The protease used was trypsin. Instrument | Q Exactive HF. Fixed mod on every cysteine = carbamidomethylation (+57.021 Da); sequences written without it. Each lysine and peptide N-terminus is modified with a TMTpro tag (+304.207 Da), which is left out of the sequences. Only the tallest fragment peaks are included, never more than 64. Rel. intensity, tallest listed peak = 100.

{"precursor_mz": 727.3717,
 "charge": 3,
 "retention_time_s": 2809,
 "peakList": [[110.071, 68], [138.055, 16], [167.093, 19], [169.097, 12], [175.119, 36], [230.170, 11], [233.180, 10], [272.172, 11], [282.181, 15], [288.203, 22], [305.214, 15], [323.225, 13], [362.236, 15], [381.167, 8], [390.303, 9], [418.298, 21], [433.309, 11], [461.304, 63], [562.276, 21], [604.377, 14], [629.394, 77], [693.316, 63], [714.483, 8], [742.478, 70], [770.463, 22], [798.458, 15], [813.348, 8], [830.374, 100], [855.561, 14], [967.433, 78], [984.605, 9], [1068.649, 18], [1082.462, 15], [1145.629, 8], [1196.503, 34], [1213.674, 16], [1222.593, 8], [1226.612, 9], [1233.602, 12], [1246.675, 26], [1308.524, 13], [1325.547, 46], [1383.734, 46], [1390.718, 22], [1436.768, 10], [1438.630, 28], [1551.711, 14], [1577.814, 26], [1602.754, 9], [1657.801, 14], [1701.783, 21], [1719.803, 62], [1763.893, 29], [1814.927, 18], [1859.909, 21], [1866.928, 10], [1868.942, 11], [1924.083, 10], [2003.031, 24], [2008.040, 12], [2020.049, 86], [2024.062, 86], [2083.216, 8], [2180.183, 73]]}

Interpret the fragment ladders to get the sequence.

For the precursor at m/z 727.3717 in charge state 3+, the neutral mass is 2179.093 Da.

Reading from the C-terminal end, the y series starts at water plus a proton (19.018):
y1 175.119: +156.101 = R
y2 288.203: +113.084 = L/I
y4 562.276: +274.073 = possibly C(+57.02) + N
y5 693.316: +131.040 = M
y6 830.374: +137.058 = H
y7 967.433: +137.059 = H
y8 1082.462: +115.029 = D
y9 1196.503: +114.041 = N
y10 1325.547: +129.044 = E
y11 1438.630: +113.083 = L/I
y12 1551.711: +113.081 = L/I
y14 1719.803: +168.092 = possibly A + P
Delta mass, final y ion to intact peptide (MH+): 460.30 = possibly R, or G + V, after taking off the terminal +304.21

Here is the b series, read from the N-terminus and starting from a proton (1.007):
b1 362.236: +361.229 = G with the terminal +304.21
b2 461.304: +99.068 = V
b4 629.394: +168.090 = possibly A + P
b5 742.478: +113.084 = L/I
b6 855.561: +113.083 = L/I
b7 984.605: +129.044 = E
b9 1213.674: +229.069 = possibly D + N

So far the sequence reads GV<gap 168.090>LLENDHHM<gap 274.073>LR, with masses in place of the unread parts. L is written for L/I.

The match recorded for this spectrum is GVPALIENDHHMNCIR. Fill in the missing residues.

- PA: calculated 168.090, observed 168.090
- NC[+57.0215]: calculated 274.074, observed 274.073
Whole peptide: calculated 2179.095 Da, measured 2179.093.

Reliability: secure, 99%
Fragment annotation:
  175.119 y1
  288.203 y2
  562.276 y4
  693.316 y5
  830.374 y6
  967.433 y7
  1082.462 y8
  1196.503 y9
  1325.547 y10
  1438.630 y11
  1551.711 y12
  1719.803 y14
  362.236 b1
  461.304 b2
  629.394 b4
  742.478 b5
  855.561 b6
  984.605 b7
  1213.674 b9
  813.348 y6-NH3
  1308.524 y10-NH3
  1701.783 y14-H2O
  433.309 a2
  714.483 a5
  169.097 int. PA
  282.181 int. PAL
  110.071 imm H
  305.214 tag ion